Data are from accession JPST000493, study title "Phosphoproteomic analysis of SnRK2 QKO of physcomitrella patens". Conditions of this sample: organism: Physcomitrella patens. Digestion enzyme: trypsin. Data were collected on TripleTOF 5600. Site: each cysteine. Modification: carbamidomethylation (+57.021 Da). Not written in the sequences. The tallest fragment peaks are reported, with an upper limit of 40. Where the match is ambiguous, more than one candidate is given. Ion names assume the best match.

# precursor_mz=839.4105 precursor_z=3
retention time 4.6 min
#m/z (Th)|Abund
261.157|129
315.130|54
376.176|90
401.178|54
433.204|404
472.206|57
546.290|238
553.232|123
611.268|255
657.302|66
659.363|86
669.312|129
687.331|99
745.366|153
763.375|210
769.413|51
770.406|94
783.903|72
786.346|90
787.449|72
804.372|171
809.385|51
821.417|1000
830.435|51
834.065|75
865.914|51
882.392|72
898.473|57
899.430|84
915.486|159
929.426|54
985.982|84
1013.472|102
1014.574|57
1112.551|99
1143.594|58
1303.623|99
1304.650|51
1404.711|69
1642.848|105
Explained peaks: 261.157 (y2), 315.130 (int. GQE), 376.176 (y3), 401.178 (b4), 433.204 (y4), 546.290 (y5), 657.302 (b7), 659.363 (y6), 770.406 (y7-NH3), 786.346 (b8), 809.385 (y14^2), 882.392 (b9-NH3), 898.473 (y8-NH3), 899.430 (b9), 915.486 (y8), 985.982 (y17-NH3^2), 1013.472 (b10), 1014.574 (y9), 1112.551 (b11), 1143.594 (y10), 1303.623 (y11)
Putative IDs:
- GQNTAGQEINVTCEVQQLLGN[+0.9840]NK - moderate
- GQNTAGQEINVTCEVQQLLGNN[+0.9840]K - very low
The doubt is over which residue is modified.